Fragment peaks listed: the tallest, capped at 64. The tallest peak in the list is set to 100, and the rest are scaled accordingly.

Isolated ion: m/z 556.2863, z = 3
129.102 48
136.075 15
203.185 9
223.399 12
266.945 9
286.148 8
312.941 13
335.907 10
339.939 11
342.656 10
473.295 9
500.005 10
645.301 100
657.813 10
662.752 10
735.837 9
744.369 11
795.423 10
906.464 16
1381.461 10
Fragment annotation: y6 at 795.423; b2 +ER at 286.148; b5 +FPD at 645.301; b6 +V at 744.369; y1-H2O at 129.102; y7-NH3 at 906.464; Y immonium at 136.075
Top hit: ERFPDVQEYEKVK, probability 90%
Mods: none; Molecular formula: C75H115N19O24; Error: +0.5 ppm; Bond coverage: 4 of 12; Protein match: Aspartate carbamoyltransferase (pyrB, A0A060HIK2); Location: 233-245; Protein's organism: Nitrososphaera viennensis; Observed mass: 1665.837 Da; Residues whose order the peaks leave open: E1-R2, F3-D5, E8-K13

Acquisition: Sample organism: Nitrososphaera viennensis EN76. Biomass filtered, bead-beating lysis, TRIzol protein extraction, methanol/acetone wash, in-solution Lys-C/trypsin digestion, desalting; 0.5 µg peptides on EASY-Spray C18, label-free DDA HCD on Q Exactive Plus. Sample details: strain: EN76; material: cells; treatment: copper limitation (TETA chelator); time: 13 days; extract: TRIzol protein extract. Peptides were produced with trypsin as the protease. Instrument | Q Exactive Plus. Processing: isotope clusters collapsed and converted to charge 1; other peaks left as measured.